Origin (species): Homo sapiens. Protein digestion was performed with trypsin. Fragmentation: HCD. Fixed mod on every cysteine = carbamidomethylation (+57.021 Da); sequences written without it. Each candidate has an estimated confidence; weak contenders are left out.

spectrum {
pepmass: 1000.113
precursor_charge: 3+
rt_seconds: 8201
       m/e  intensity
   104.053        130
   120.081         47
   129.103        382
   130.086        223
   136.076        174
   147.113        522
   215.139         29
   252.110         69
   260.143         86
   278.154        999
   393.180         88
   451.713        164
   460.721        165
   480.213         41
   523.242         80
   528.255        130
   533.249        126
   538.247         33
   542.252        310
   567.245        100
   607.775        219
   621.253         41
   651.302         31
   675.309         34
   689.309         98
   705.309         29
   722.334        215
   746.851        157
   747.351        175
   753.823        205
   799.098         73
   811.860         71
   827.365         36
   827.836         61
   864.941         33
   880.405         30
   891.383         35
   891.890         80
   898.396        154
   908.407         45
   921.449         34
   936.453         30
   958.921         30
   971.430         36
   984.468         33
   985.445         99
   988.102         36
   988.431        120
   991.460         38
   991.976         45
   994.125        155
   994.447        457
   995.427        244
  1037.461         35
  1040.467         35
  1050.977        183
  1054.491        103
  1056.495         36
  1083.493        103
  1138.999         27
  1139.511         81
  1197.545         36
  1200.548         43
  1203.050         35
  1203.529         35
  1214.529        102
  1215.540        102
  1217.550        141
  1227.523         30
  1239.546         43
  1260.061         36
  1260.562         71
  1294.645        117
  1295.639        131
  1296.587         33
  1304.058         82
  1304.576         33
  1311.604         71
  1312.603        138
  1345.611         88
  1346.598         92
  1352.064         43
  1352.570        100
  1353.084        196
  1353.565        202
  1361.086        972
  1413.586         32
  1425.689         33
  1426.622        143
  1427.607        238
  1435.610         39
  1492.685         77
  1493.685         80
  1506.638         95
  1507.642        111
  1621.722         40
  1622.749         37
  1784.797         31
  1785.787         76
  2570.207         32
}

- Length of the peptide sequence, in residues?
  25 residues long.

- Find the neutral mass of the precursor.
  Subtract 1.00728 from the m/z and multiply the result by 3: 2997.317 Da.

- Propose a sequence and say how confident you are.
  NHRDAGAPTYMYEFQYRPSFSSDMK (confidence 0.99)

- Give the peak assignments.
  [(278.154, "y2"), (1361.086, "b23++"), (147.113, "y1"), (994.447, "p-NH3+++"), (129.103, "y1-H2O"), (542.252, "b10++"), (130.086, "y1-NH3"), (607.775, "b11++"), (722.334, "b7"), (753.823, "b13++"), (1050.977, "b17++"), (747.351, "y12++ iso1"), (136.076, "immonium Y"), (460.721, "b9++"), (451.713, "b9-H2O++"), (746.851, "y12++"), (994.125, "p-H2O+++"), (898.396, "y8"), (1426.622, "b24++"), (1217.550, "y10"), (104.053, "immonium M"), (533.249, "b10-H2O++"), (1507.642, "b13 iso1"), (1054.491, "y9"), (1083.493, "b10"), (1215.540, "b11 iso1"), (1214.529, "b11"), (1352.570, "b23-NH3++"), (567.245, "y5"), (689.309, "b12++"), (1506.638, "b13"), (393.180, "y3"), (1345.611, "y11"), (260.143, "y2-H2O"), (523.242, "b4"), (1493.685, "y12 iso1"), (1492.685, "y12"), (1260.562, "b21++ iso1"), (252.110, "b2"), (120.081, "immonium F"), (1352.064, "b23-H2O++"), (1200.548, "y10-NH3"), (480.213, "y4"), (621.253, "internal-PSFSSD"), (1621.722, "y13"), (1260.061, "b21++"), (827.365, "b14++"), (1203.050, "y20++"), (891.383, "b15++"), (1037.461, "y9-NH3"), (651.302, "b6"), (1784.797, "y14"), (705.309, "b7-NH3"), (1138.999, "y18++")]